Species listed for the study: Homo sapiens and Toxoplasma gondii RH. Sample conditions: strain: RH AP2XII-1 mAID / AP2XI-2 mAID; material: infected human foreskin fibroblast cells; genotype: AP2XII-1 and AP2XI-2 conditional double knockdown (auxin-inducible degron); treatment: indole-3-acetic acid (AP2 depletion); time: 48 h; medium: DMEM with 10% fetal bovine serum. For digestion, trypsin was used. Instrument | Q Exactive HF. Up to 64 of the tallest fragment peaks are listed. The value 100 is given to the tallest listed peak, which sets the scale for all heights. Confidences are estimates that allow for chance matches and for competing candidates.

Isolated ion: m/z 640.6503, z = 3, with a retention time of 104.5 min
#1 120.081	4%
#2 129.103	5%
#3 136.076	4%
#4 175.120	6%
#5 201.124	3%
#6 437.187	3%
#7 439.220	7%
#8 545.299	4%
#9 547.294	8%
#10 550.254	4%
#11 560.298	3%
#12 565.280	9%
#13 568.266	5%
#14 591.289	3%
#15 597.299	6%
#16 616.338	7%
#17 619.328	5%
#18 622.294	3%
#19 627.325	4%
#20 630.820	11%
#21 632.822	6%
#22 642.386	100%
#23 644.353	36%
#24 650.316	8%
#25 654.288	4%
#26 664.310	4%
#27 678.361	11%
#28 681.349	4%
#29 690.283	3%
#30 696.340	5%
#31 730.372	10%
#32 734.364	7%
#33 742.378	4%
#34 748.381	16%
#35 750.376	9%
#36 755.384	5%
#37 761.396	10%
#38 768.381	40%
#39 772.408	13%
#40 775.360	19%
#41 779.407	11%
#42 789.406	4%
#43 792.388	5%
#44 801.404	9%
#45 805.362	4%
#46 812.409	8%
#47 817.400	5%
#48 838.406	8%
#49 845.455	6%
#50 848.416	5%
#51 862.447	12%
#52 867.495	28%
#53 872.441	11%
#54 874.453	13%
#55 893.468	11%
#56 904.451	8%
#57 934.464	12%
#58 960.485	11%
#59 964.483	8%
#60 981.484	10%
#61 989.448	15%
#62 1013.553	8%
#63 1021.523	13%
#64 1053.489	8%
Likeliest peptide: KC(cam)YILTC(cam)NVSLEYEK
Estimated confidence: confident
Modifications: carbamidomethylation on C2 and carbamidomethylation on C7
Formula: C84H134N20O27S2
Calculated mass: 1918.9169 Da
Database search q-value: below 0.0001
Source protein: Putative TCP-1 chaperonin (BN1205_009820, B9PVE9)
Taxon: Toxoplasma gondii
Precursor neutral mass: 1918.929 Da
Residues whose order the peaks leave open: K1-I4, Y13-K15
Peaks accounted for: [(129.103, "y1-H2O"), (136.076, "Y immonium"), (437.187, "int. C(cam)YI"), (439.220, "y3"), (550.254, "y4-H2O"), (565.280, "b4"), (568.266, "y4"), (664.310, "y5-NH3"), (678.361, "b5"), (681.349, "y5"), (750.376, "y6-H2O"), (761.396, "b6-H2O"), (768.381, "y6"), (779.407, "b6"), (981.484, "y8"), (1053.489, "b8")]